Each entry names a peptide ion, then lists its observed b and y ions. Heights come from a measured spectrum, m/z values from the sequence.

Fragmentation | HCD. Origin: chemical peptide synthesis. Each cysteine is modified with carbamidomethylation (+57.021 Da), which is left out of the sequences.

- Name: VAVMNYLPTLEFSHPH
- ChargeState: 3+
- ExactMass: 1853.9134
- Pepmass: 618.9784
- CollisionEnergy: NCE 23
      M/Z       int     label
-----------------------------
  156.077         3        y1
  171.113        94        b2
  253.130        15        y2
  270.181        50        b3
  312.648         3      y5++
  377.169         3      y6++
  390.188         6        y3
  401.222         9        b4
  433.711         8      y7++
  477.220        12        y4
  515.265         9        b5
  532.762        92      y9++
  589.304        50     y10++
  624.289        27        y5
  670.835        26     y11++
  678.328        26        b6
  727.857        69     y12++
  753.331        27        y6
  791.412        15        b7
  793.377       100     y13++
  842.911        81     y14++
  866.416        11        y7
  878.430        33     y15++
  967.463         6        y8
  989.512         5        b9
 1064.516        96        y9
 1177.600         8       y10
 1231.639         1       b11
 1340.663         2       y11

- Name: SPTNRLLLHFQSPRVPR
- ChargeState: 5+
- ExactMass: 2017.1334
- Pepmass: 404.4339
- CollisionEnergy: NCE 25
      M/Z       int     label
-----------------------------
  175.119         7        y1
  185.092        14        b2
  272.172         7        y2
  329.523        18     y8+++
  344.870         4     b9+++
  356.217        14      y6++
  375.209        39     y9+++
  412.904         7    y10+++
  420.246        36      y7++
  448.272        14      b8++
  450.598         7    y11+++
  488.293         7    y12+++
  493.780       100      y8++
  562.310        36      y9++
  578.341        14    y14+++
  612.023        21    y15+++
  615.348        18    b16+++
  618.852        11     y10++

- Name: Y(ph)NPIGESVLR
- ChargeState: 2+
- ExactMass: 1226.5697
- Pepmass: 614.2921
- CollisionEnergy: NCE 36
      M/Z       int     label
-----------------------------
  175.119        11        y1
  288.203         4        y2
  358.080        31        b2
  387.271         2        y3
  435.756        14      y8++
  455.133         5        b3
  474.303        17        y4
  603.346         8        y5
  660.367       100        y6
  773.452        26        y7
  870.504        69        y8

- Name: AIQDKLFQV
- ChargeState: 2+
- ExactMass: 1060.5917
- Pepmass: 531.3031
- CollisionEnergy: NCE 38
      M/Z       int     label
-----------------------------
  118.086        58        y1
  185.128       100        b2
  246.145        32        y2
  313.187        27        b3
  393.213        16        y3
  428.214        18        b4
  506.297         3        y4
  556.309        15        b5
  634.392        24        y5
  669.393        50        b6
  749.419        26        y6
  816.461        19        b7
  877.478        19        y7
  944.520         3        b8

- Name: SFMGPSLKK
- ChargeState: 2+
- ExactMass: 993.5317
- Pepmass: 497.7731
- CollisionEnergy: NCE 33
      M/Z       int     label
-----------------------------
  147.113        30        y1
  235.108        77        b2
  238.166         6      y4++
  275.208        17        y2
  286.692         4      y5++
  315.203         4      y6++
  366.148         3        b3
  380.723        19      y7++
  388.292         4        y3
  454.257         9      y8++
  475.324         3        y4
  572.377        25        y5
  629.398        88        y6
  720.339         2        b7
  760.439       100        y7
  848.433         2        b8
  907.507         2        y8

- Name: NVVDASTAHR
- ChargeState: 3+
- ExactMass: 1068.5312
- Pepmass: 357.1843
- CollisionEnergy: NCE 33
      M/Z       int     label
-----------------------------
  156.593         9      y2++
  175.119        99        y1
  192.111        10      y3++
  214.119        18        b2
  242.635        13      y4++
  286.151        28      y5++
  312.178        55        y2
  313.187         6        b3
  321.670        10      y6++
  379.183        15      y7++
  383.215        71        y3
  428.717         4      y8++
  484.263        68        y4
  571.295       100        y5
  642.332        71        y6
  757.359        77        y7
  758.368        26        b8

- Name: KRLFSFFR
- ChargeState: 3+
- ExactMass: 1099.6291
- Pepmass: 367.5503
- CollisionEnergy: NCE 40
      M/Z       int     label
-----------------------------
  175.119        89        y1
  199.647         4      b3++
  235.132         1      y3++
  285.203        11        b2
  322.187       100        y2
  398.287         4        b3
  469.256        45        y3
  486.774         5      y7++
  545.356         1        b4
  556.288        44        y4
  703.356         5        y5
  816.440         3        y6

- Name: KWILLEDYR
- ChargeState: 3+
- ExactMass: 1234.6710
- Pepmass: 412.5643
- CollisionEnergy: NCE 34
      M/Z       int     label
-----------------------------
  158.094         6      b2++
  175.119        26        y1
  315.182         4        b2
  338.182       100        y2
  428.266        24        b3
  453.209        22        y3
  541.350        29        b4
  582.252        29        y4
  654.434         4        b5
  695.336         7        y5

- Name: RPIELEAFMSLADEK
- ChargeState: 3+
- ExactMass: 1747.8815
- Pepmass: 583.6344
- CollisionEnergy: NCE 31
      M/Z       int     label
-----------------------------
  147.113        16        y1
  276.155        21        y2
  305.190         3      b5++
  367.245         5        b3
  369.711        10      b6++
  391.182        16        y3
  397.192         4      y7++
  405.229        16      b7++
  462.219        37        y4
  470.726         3      y8++
  478.764         6      b8++
  496.288        27        b4
  544.284         3      b9++
  575.304        27        y5
  587.800         4     b10++
  609.372        30        b5
  662.336       100        y6
  738.414        86        b6
  793.376        62        y7
  809.452        91        b7
  940.444        21        y8
  956.520        47        b8
 1011.482        13        y9
 1087.560         6        b9
 1140.524         2       y10

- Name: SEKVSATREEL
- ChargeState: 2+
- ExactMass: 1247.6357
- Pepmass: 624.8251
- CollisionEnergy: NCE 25
      M/Z       int     label
-----------------------------
  345.177        16        b3
  444.245        42        b4
  516.788        63      y9++
  531.277         5        b5
  559.278        37     b10++
  647.336        11        y5
  718.373        16        y6
  805.405       100        y7
  904.473        58        y8
 1032.568        11        y9

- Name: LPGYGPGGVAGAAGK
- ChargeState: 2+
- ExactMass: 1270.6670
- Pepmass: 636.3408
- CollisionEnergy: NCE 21
      M/Z       int     label
-----------------------------
  147.113         2        y1
  204.134         8        y2
  211.144         8        b2
  268.166         5        b3
  275.171         5        y3
  392.719         2     y10++
  403.230        13        y5
  421.230         4     y11++
  431.229        15        b4
  474.267         3        y6
  488.250        11        b5
  502.762         1     y12++
  531.272         8     y13++
  579.799       100     y14++
  585.303         2        b6
  687.378         1        y9
  784.431        14       y10
  798.414         2        b9
  841.453        18       y11
  869.452         1       b10
  997.510         2       b12
 1004.516         2       y12
 1061.537         9       y13
 1068.547         4       b13

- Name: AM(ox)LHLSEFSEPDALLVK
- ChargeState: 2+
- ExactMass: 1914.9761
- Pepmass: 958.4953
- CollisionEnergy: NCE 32
      M/Z       int     label
-----------------------------
  147.113        46        y1
  219.080        31        b2
  246.181        67        y2
  332.164        15        b3
  359.265        43        y3
  469.223        86        b4
  472.349        19        y4
  516.745         5      b9++
  543.386        50        y5
  581.266        14     b10++
  582.307        51        b5
  629.792         3     b11++
  669.339        19        b6
  687.306        25     b12++
  722.824        52     b13++
  755.466        77        y7
  779.366        12     b14++
  792.917        41     y14++
  798.381        28        b7
  849.459        10     y15++
  884.509        11        y8
  945.450        33        b8
  971.541        25        y9
 1032.482        14        b9
 1118.609        31       y10
 1161.525        88       b10
 1247.652        23       y11
 1258.577         5       b11
 1334.684       100       y12
 1373.604        14       b12
 1444.641        28       b13
 1447.768        55       y13
 1557.725        20       b14
 1584.827        12       y14
 1670.809        10       b15